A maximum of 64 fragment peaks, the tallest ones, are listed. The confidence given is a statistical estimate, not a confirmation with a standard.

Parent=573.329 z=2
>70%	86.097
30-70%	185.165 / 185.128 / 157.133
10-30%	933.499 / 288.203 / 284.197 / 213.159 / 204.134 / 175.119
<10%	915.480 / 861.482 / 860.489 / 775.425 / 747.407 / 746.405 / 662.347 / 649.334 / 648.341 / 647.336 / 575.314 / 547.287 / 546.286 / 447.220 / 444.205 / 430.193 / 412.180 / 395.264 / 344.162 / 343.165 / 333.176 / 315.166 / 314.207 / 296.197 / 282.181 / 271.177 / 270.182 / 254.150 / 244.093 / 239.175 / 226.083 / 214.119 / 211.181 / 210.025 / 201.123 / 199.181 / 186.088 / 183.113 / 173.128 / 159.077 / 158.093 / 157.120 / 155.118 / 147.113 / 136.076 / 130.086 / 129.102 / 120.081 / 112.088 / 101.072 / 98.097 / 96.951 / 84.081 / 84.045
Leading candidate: LVGTLSATDLR
How sure: 75%
Other possibilities: LVGTISATDLR [25%]
These differ only by I and L, which have the same mass.
Labelled peaks (best match): 86.097 (imm(L/I)); 112.088 (imm(R-17)); 158.093 (y1-17); 159.077 (internal GT); 173.128 (internal LS-28); 175.119 (y1); 183.113 (internal LS-18); 185.165 (a2); 201.123 (internal LS); 213.159 (b2); 270.182 (b3); 271.177 (y2-17); 288.203 (y2); 575.314 (y5); 662.347 (y6); 775.425 (y7); 915.480 (y9-18); 933.499 (y9)
Further peaks fit a co-eluting peptide: AIVIVTVNEGK, charge 2, m/z 571.84; its peaks: 147.113 (y1); 185.128 (b2); 204.134 (y2); 284.197 (b3); 333.176 (y3); 447.220 (y4); 546.286 (y5); 647.336 (y6); 746.405 (y7)

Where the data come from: Digestion of the proteins employed trypsin. Fragmentation by HCD.